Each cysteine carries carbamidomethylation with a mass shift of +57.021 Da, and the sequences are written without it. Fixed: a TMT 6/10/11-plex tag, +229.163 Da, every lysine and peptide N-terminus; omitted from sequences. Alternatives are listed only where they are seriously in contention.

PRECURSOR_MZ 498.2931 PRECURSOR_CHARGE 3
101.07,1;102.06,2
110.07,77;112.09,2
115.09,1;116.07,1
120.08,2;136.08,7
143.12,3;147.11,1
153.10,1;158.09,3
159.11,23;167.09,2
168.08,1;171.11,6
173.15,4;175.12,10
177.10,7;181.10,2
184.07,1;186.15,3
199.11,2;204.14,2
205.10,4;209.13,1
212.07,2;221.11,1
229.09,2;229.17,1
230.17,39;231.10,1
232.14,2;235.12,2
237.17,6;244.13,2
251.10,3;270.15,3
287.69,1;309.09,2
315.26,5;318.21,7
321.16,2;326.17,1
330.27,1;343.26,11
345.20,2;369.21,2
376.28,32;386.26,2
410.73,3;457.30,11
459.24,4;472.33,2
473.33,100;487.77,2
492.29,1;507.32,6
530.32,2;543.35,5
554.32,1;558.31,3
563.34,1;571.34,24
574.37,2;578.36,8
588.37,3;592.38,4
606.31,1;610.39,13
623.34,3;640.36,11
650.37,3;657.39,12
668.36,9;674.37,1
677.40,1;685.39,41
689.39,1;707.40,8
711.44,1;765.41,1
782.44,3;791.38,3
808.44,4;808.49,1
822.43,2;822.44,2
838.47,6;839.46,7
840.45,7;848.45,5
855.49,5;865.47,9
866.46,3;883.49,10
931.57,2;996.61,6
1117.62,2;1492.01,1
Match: INNNPTHPK
Confidence: 99%
Modified residues: only the fixed ones
Molecular formula: C60[13C]8H111N17[15N]2O18
Theoretical neutral mass: 1491.8564 Da
Backbone bonds with an ion: 8 of 8
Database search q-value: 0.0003
Protein: Cell division coordinator CpoB (cpoB, Q0K7W7)
Location: 195-203
Cleavage: one end was not made by the enzyme
Stretches of unproven order: none
Ion assignments:
m/z 110.07: immonium H
m/z 171.11: int. PT-CO
m/z 181.10: int. PT-H2O
m/z 199.11: int. PT
m/z 229.09: int. NN
m/z 230.17: cleaved tag
m/z 235.12: int. HP
m/z 237.17: y2 2+
m/z 315.26: a1
m/z 343.26: b1
m/z 376.28: y1
m/z 457.30: b2
m/z 473.33: y2
m/z 492.29: parent-H2O 3+
m/z 543.35: a3
m/z 554.32: b3-NH3
m/z 571.34: b3
m/z 592.38: y3-H2O
m/z 610.39: y3
m/z 657.39: a4
m/z 668.36: b4-NH3
m/z 685.39: b4
m/z 711.44: y4
m/z 765.41: b5-NH3
m/z 782.44: b5
m/z 808.49: y5
m/z 855.49: a6
m/z 865.47: b6-H2O
m/z 866.46: b6-NH3
m/z 883.49: b6

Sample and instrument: Sample source (organism): Cupriavidus necator H16. The sample: strain: H16; material: cells. Proteolysis was carried out with trypsin. Measurements were performed with Q Exactive as the instrument. Note that fragments of known charge are reported as if singly charged.